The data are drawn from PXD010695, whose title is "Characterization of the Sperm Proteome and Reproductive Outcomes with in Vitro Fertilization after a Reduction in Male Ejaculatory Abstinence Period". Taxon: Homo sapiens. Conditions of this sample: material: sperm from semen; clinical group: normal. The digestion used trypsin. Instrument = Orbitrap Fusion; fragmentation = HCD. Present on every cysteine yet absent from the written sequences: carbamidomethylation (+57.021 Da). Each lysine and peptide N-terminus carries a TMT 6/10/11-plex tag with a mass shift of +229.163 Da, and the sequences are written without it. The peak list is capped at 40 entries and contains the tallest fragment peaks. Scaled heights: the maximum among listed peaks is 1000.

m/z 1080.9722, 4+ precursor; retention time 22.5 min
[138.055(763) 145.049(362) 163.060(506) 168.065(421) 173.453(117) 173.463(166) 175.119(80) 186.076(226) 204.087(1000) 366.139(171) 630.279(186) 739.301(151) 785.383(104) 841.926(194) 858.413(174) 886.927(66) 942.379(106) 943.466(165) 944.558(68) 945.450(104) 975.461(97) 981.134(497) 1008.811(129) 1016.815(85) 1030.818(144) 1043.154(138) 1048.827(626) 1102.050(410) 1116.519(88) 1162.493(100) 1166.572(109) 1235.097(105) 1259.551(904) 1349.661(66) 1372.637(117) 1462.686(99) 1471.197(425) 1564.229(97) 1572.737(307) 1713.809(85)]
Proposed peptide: N[+1378.4757]ETQHEPYPLMLPGCSPSCPLER with an M+1 precursor
Confidence: highly likely, 90%
Modified residues: an N-glycan of composition HexNAc2Hex6 on N1 | Protein's organism: Homo sapiens | Precursor neutral mass: 4319.860 Da (M+1 peak)
Annotated peaks:
[138.055(763)(oxonium HexNAc fragment) 145.049(362)(n/a) 163.060(506)(n/a) 168.065(421)(oxonium HexNAc-2H2O) 173.453(117)(n/a) 173.463(166)(n/a) 175.119(80)(y1) 186.076(226)(oxonium HexNAc-H2O) 204.087(1000)(oxonium HexNAc) 366.139(171)(oxonium HexHexNAc) 630.279(186)(y11^2) 739.301(151)(n/a) 785.383(104)(b11^2) 841.926(194)(b12^2) 858.413(174)(y7) 886.927(66)(n/a) 942.379(106)(n/a) 943.466(165)(n/a) 944.558(68)(n/a) 945.450(104)(y8) 975.461(97)(n/a) 981.134(497)(Y0^3) 1008.811(129)(n/a) 1016.815(85)(n/a) 1030.818(144)(n/a) 1043.154(138)(n/a) 1048.827(626)(Y1^3) 1102.050(410)(n/a) 1116.519(88)(Y2^3) 1162.493(100)(y10) 1166.572(109)(n/a) 1235.097(105)(n/a) 1259.551(904)(y11) 1349.661(66)(n/a) 1372.637(117)(y12) 1462.686(99)(n/a) 1471.197(425)(Y0^2) 1564.229(97)(n/a) 1572.737(307)(Y1^2) 1713.809(85)(y15)]